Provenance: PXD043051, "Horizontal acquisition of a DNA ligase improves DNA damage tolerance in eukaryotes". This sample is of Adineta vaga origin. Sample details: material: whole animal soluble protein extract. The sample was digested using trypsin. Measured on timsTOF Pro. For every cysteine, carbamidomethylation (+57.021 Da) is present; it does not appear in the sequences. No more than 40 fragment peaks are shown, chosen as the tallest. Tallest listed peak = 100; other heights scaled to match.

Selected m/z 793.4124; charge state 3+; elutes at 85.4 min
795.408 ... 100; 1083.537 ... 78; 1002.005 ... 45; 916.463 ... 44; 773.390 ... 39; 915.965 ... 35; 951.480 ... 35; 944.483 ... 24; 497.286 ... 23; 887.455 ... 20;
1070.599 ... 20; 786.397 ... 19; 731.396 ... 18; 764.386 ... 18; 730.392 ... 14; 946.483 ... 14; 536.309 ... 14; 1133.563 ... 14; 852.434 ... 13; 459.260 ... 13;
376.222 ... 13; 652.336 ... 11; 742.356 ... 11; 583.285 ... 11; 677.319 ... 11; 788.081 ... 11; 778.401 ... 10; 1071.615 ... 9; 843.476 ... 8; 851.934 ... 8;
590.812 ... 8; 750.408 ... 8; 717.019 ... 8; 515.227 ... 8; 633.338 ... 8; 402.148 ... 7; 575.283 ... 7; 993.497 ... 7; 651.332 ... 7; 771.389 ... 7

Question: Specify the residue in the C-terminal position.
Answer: K, lysine.

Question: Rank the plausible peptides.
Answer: IVYTAGAFDLFHVGHVDFLEK
Estimated confidence: very strong, 99%

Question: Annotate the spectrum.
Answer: y19²⁺ = 1083.537, y18²⁺ = 1002.005, y16²⁺ M+1 = 916.463, y16²⁺ = 915.965, y17²⁺ = 951.480, y8 = 944.483, internal-LFHV = 497.286, y7 = 887.455, y4 = 536.309, y14²⁺ M+1 = 852.434, b4-H2O = 459.260, b3 = 376.222, y13²⁺ = 778.401, y14²⁺ = 851.934, y10²⁺ = 590.812, y6 = 750.408, y18-NH3²⁺ = 993.497, y5 = 651.332

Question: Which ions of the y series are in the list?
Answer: y4, y5, y6, y7, y8, y10, y13, y14, y16, y17, y18 and y19.

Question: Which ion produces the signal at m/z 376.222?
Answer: For m/z 376.222, the assignment is b3: the first 3 residues (IVY), charge 1+.

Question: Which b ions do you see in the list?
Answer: b3.